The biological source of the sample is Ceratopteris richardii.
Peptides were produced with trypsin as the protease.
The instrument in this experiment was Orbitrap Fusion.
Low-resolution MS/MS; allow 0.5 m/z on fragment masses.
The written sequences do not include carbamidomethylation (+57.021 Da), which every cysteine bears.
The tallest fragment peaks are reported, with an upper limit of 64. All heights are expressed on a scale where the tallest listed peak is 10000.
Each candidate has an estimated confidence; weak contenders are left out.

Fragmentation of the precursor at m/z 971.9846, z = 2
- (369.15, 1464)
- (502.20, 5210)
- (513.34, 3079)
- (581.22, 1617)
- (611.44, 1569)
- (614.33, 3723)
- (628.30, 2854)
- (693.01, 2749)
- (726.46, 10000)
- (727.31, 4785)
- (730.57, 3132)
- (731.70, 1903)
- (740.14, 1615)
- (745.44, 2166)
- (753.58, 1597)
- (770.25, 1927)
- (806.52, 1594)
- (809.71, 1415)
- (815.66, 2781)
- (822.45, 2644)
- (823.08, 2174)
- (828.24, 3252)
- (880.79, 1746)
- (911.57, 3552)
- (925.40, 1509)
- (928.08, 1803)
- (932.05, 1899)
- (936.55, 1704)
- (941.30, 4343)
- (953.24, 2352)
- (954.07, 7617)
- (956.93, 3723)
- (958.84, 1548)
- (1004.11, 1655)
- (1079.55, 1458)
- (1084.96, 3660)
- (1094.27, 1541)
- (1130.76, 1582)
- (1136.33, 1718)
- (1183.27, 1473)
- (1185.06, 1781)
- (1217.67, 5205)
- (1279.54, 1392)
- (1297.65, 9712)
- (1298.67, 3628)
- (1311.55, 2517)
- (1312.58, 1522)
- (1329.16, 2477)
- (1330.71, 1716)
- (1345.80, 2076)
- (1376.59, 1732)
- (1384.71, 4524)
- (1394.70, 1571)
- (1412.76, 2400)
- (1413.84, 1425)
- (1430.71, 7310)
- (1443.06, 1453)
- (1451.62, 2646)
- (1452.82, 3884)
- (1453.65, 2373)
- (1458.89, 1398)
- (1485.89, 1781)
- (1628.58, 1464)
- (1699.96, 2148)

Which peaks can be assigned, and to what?
513.34	y5
614.33	y6
828.24	y8
1297.65	y12
1384.71	y13
693.01	y13^2+
1485.89	y14
822.45	y16^2+
936.55	y18^2+
1430.71	b14
1628.58	b16
1699.96	b17
628.30	b7-H2O
1311.55	b13-H2O
1412.76	b14-H2O
1298.67	y12 13C
1413.84	b14-H2O 13C

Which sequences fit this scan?
ADLTGTSPDEQTITPTAPK
Match probability: 99%